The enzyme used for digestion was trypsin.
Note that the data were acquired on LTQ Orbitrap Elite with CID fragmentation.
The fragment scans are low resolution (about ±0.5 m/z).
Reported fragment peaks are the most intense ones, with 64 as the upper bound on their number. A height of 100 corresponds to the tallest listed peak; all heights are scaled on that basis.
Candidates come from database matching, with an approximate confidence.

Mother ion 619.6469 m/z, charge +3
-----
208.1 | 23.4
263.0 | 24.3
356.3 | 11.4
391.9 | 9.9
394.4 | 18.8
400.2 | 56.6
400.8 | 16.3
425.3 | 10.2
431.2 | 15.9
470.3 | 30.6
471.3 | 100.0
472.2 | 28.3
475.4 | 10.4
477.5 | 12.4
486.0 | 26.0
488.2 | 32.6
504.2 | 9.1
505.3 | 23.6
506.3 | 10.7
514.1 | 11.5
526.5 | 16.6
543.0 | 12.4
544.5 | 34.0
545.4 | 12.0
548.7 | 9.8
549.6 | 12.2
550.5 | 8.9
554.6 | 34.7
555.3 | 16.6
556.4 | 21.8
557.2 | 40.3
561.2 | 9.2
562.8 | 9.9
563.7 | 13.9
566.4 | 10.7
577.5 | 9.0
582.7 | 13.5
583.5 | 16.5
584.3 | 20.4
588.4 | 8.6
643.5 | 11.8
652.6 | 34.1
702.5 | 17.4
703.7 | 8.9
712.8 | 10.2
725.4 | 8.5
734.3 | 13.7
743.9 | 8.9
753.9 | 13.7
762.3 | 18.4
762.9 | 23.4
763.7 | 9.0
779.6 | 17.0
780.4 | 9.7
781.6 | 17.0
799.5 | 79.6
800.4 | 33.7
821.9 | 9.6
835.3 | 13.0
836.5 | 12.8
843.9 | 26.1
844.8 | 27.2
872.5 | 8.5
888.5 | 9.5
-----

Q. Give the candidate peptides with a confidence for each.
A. GIYGYGFEK[Carbamyl]PSAIQQR
Confidence: 85%

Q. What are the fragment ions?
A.
799.5: y7
554.6: b5
652.6: y11 2+
544.5: y4
800.4: y7 isotope
486.0: y8 2+
702.5: y6
431.2: y3
734.3: y12 2+
545.4: y4 isotope

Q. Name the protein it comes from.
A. RNA helicase (B5AKW1, Cenchrus americanus), residues 48 to 63 (not unique: other genes encoding it, 10).